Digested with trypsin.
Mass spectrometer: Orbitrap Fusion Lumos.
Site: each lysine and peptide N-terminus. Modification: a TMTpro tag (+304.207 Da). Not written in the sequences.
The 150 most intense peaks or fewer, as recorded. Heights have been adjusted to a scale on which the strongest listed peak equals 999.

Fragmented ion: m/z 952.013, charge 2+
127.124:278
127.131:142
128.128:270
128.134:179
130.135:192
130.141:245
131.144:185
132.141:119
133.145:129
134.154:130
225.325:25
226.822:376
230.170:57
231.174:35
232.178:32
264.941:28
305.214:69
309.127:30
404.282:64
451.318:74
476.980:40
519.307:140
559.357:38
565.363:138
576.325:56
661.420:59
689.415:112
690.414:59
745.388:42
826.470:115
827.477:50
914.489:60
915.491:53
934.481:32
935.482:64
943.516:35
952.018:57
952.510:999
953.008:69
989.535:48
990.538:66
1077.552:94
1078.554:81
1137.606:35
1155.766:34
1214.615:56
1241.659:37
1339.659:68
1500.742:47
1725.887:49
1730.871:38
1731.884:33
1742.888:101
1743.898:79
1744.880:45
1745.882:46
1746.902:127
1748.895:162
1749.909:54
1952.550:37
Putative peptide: VDGLHYFSDNK (0.99)
Calculated monoisotopic mass: 1902.0133 Da | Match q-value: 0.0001 | Order not shown by the fragments: F7-D9
Annotation: 451.318 (y1 +K); 565.363 (y2 +N); 914.489 (y5 +FSD); 1077.552 (y6 +Y); 1214.615 (y7 +H); 404.282 (b1 +V); 519.307 (b2 +D); 576.325 (b3 +G); 689.415 (b4 +L); 826.470 (b5 +H); 989.535 (b6 +Y); 661.420 (a4); 952.018 (precursor^2); 305.214 (whole tag); 127.124 (reporter); 127.131 (reporter); 128.128 (reporter); 128.134 (reporter); 130.135 (reporter); 130.141 (reporter); 131.144 (reporter); 132.141 (reporter); 133.145 (reporter); 134.154 (reporter); 690.414 (b4 isotope); 827.477 (b5 isotope); 915.491 (y5 isotope); 1078.554 (y6 isotope)